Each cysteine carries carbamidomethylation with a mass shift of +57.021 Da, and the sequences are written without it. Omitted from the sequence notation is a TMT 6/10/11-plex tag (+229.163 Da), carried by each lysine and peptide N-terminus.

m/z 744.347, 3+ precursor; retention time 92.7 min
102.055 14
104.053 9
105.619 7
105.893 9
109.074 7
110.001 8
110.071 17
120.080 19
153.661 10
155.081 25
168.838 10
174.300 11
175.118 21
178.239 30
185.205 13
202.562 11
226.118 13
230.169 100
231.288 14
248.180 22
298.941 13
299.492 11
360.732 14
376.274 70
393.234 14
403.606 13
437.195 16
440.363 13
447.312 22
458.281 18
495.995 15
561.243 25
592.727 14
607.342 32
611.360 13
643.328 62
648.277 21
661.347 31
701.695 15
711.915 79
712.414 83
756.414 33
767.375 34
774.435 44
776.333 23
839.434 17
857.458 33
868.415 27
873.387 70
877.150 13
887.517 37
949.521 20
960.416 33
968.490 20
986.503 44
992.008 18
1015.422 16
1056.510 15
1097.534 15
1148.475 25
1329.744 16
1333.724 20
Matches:
1. YSYLTEPGMSPQSPCER (prob. 99%)
PTMs: only the fixed ones | Monoisotopic mass: 2230.0237 Da | Backbone bonds with an ion: 12 of 16 | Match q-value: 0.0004 | Species: Felis catus | Stretches of unproven order: S2-Y3, G8-M9, P14-E16
Annotation:
imm. E 102.055
imm. M 104.053
y1 175.118
cleaved tag 230.169
b1 393.234
y7++ 437.195
y4 561.243
b3 643.328
y5 648.277
b4 756.414
y6 776.333
b5 857.458
y7 873.387
y8 960.416
b6-H2O 968.490
b6 986.503
y10 1148.475

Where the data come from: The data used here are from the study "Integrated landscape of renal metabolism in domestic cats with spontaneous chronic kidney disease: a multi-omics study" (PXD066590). Organism: Felis catus. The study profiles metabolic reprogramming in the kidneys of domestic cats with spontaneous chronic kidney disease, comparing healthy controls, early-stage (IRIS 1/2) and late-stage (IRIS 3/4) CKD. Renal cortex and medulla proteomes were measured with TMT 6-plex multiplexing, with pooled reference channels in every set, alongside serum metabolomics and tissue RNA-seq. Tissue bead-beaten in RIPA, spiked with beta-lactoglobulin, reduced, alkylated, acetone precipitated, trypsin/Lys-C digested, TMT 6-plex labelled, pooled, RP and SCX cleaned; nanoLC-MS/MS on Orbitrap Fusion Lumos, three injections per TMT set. Digestion was done with trypsin. Mass spectrometer: Orbitrap Fusion Lumos.